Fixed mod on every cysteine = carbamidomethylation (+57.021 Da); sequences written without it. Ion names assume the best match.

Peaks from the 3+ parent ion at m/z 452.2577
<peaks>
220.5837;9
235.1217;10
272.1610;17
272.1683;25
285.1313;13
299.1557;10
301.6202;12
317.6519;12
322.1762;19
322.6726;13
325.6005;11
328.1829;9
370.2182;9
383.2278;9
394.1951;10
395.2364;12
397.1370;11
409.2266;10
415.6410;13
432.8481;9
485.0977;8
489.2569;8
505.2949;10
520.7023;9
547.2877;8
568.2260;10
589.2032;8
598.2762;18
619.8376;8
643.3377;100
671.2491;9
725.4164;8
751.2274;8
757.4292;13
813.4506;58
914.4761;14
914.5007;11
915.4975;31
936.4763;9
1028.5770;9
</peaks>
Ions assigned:
mz,ion
272.1683,y2 +PR
409.2266,y3 +H
643.3377,y5 +PH
322.1762,y5++
813.4506,y7 +GI
914.5007,y8 +T
328.1829,b3 +IDV
505.2949,y9-H2O++
272.1610,int. LTG
Candidates: {"IDVLTGIPHHPR": "99%"}
Monoisotopic mass: 1353.7517 Da; Precursor mass error: -0.3 ppm; Backbone bonds with an ion: 6 of 11; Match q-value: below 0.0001; Observed mass: 1353.751 Da; Order not shown by the fragments: I1-V3, G6-I7, P8-H9, P11-R12

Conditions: The origin of the sample is Flavobacterium johnsoniae. Sample details: medium: CYE medium. Protease for the digest: trypsin. The mass spectrometer used for acquisition was timsTOF Pro.